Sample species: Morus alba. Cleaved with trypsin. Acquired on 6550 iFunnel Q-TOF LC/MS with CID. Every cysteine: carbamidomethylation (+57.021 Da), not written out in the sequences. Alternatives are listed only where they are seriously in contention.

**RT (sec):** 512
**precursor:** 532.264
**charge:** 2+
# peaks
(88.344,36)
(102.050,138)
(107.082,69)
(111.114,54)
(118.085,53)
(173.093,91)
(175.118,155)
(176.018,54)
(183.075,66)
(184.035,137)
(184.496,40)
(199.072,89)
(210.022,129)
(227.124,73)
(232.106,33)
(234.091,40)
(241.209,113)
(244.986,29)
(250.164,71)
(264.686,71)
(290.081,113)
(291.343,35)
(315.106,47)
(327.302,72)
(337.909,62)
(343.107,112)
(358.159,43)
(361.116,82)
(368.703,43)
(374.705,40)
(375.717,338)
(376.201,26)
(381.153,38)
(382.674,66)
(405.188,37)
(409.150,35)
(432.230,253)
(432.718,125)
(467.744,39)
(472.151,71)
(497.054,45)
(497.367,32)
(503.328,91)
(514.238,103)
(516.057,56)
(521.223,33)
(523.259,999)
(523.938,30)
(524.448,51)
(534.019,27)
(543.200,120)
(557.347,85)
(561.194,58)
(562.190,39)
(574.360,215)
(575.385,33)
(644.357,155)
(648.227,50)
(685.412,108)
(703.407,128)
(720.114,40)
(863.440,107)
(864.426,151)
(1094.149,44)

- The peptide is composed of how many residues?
  Its length is 9 residues.

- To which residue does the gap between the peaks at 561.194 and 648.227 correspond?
  It works out to 87.033, which fits serine (S) (residue mass 87.032).

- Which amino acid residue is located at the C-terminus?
  R, that is, arginine.

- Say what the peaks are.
  175.12 y1
503.33 y4
574.36 y5
703.41 y6
863.44 y7
432.23 y7^2+
467.74 y8^2+
361.12 b3
561.19 b5
648.23 b6
557.35 y5-17
183.08 b2-18
343.11 b3-18
472.15 b4-18
173.09 a2
523.26 precursor-18^2+
290.08 internal-CE

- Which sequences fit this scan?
  EACEASLKR
Confidence: 0.99

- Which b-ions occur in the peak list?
  b3, b5 and b6.

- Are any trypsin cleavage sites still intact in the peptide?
  Number missed: 1, directly after K8.

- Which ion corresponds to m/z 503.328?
  m/z: 503.328 | Ion: y4 | Description: the last 4 residues (SLKR), charge 1+